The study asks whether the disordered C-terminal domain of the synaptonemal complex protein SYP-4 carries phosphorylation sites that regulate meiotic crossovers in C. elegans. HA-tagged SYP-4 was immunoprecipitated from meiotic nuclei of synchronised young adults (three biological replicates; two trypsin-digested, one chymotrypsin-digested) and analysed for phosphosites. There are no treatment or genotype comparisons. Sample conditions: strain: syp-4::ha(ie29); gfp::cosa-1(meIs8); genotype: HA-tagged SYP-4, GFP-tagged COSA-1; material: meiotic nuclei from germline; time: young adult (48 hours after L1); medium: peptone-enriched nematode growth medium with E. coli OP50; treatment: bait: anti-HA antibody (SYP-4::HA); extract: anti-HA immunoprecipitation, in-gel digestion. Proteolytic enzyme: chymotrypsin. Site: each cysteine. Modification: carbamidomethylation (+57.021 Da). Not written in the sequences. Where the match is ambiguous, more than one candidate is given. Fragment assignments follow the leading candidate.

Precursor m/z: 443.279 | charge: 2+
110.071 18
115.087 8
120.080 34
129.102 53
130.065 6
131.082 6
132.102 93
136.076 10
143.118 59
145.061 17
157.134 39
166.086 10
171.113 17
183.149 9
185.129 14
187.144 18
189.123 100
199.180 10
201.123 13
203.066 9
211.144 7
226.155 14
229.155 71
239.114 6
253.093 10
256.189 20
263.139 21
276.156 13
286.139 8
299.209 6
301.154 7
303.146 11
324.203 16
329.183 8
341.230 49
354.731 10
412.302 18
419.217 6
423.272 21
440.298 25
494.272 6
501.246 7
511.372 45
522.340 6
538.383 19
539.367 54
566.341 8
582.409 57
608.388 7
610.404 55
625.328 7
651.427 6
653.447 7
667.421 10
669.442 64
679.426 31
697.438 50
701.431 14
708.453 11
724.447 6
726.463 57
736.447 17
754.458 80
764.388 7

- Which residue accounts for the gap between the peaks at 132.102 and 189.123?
  The difference is 57.021, which corresponds to glycine (G), residue mass 57.021.

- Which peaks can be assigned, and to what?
  y1 +L 132.102; y2 +G 189.123; y3 +S 276.156; y7 701.431; b2 +AI 185.129; b3 +R 341.230; b4 +V 440.298; b5 +V 539.367; b6 +A 610.404; b7 +S 697.438; b8 +G 754.458; y2-H2O 171.113; y4-H2O 329.183; b3-NH3 324.203; b4-NH3 423.272; b5-NH3 522.340; b7-H2O 679.426; b8-H2O 736.447; a2 157.134; a4 412.302; a5 511.372; a6 582.409; a7 669.442; a8 726.463; internal SG 145.061

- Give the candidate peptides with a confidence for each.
  AIRVVASGL
Posterior probability: 99%
Close rivals: nothing close